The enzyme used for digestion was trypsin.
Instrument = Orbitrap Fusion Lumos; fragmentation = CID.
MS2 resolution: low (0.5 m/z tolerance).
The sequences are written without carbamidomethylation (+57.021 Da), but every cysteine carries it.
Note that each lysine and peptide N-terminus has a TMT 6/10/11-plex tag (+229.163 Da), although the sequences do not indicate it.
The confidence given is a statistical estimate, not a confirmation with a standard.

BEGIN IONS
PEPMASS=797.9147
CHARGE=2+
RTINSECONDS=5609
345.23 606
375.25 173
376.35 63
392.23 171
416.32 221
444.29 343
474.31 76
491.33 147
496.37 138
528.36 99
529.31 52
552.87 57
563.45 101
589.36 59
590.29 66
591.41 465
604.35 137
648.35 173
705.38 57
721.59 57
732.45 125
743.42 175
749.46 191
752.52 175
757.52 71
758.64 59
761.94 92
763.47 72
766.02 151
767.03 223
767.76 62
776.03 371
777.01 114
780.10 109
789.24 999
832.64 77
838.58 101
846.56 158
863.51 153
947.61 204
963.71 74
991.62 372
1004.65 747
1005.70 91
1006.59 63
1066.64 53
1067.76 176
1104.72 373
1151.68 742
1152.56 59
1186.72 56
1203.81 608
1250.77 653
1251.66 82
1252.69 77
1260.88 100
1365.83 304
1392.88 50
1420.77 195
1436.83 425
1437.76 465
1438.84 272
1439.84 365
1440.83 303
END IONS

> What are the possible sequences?
1) DVFGTNQLVGCR, 99%

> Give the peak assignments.
345.23 is b1, 375.25 is y3-NH3, 376.35 is y3-NH3 13C, 392.23 is y3, 416.32 is a2, 444.29 is b2, 491.33 is y4, 563.45 is a3, 591.41 is b3, 604.35 is y5, 648.35 is b4, 721.59 is a5, 732.45 is y6, 749.46 is b5, 789.24 is p-H2O 2+, 846.56 is y7, 863.51 is b6, 947.61 is y8, 963.71 is a7, 991.62 is b7, 1004.65 is y9, 1005.70 is y9 13C, 1104.72 is b8, 1151.68 is y10, 1152.56 is y10 13C, 1186.72 is b9-NH3, 1203.81 is b9, 1250.77 is y11, 1251.66 is y11 13C, 1260.88 is b10, 1392.88 is a11, 1420.77 is b11

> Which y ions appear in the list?
y3, y4, y5, y6, y7, y8, y9, y10 and y11.